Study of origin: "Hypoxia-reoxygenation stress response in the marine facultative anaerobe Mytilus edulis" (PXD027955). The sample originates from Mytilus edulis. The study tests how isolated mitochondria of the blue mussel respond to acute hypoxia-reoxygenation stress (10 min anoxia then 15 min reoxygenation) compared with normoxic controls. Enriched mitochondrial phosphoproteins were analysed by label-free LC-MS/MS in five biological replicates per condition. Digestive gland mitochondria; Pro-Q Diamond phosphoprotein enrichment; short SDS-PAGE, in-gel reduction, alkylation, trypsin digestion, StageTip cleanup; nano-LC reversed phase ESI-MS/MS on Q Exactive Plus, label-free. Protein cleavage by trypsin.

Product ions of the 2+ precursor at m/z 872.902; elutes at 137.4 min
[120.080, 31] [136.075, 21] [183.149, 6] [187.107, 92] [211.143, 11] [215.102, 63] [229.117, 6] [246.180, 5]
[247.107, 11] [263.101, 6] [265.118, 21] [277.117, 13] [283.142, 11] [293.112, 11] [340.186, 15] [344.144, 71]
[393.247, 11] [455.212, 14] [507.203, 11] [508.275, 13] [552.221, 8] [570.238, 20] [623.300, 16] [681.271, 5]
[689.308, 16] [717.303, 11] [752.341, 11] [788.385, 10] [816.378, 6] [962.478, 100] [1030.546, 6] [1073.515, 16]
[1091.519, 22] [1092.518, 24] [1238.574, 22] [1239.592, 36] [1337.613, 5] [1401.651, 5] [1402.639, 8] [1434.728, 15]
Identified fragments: 120.080 = immonium F, 136.075 = immonium Y, 183.149 = PL-CO internal, 187.107 = a2, 211.143 = PL internal, 215.102 = b2, 229.117 = VE internal, 246.180 = y2, 263.101 = DF internal, 265.118 = EY-CO internal, 277.117 = FE internal, 293.112 = EY internal, 340.186 = EPL internal, 344.144 = b3, 393.247 = y3, 455.212 = PLED internal, 507.203 = b4, 508.275 = y4, 570.238 = PLEDD internal, 623.300 = y5, 717.303 = PLEDDF internal, 752.341 = y6, 962.478 = y8, 1073.515 = y9-H2O, 1091.519 = y9, 1092.518 = y9 13C, 1238.574 = y10, 1401.651 = y11
Putative peptide: DVEYFEPLEDDFVK - very high
Modified residues: none | Formula: C81H113N15O28 | Explained intensity: 83% | Bond coverage: 10 of 13 | Measured neutral mass: 1743.789 Da